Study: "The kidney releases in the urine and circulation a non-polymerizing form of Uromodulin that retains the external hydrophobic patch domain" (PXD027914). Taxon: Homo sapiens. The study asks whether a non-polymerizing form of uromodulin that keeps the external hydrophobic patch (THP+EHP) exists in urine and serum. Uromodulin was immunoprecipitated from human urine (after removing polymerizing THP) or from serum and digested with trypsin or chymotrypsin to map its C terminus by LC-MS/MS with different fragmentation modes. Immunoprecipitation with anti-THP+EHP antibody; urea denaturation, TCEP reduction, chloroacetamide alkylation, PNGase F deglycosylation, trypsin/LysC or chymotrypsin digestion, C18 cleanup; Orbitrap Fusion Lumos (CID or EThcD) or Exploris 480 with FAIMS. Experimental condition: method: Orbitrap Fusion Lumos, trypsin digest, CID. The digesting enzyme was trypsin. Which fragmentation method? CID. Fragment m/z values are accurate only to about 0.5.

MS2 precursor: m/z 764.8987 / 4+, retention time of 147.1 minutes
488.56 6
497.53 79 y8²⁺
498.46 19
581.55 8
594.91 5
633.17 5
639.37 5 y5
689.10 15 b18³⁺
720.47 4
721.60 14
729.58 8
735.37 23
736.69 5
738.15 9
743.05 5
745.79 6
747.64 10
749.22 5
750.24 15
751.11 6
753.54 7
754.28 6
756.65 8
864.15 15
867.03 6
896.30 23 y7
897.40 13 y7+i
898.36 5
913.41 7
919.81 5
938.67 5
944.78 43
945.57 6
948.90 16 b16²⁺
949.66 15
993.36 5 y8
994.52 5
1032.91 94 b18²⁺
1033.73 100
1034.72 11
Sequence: LLQ[+0.9840]LPLGFLYVHHTYVPAPPC[+57.0215]TDFTR (low, 40%)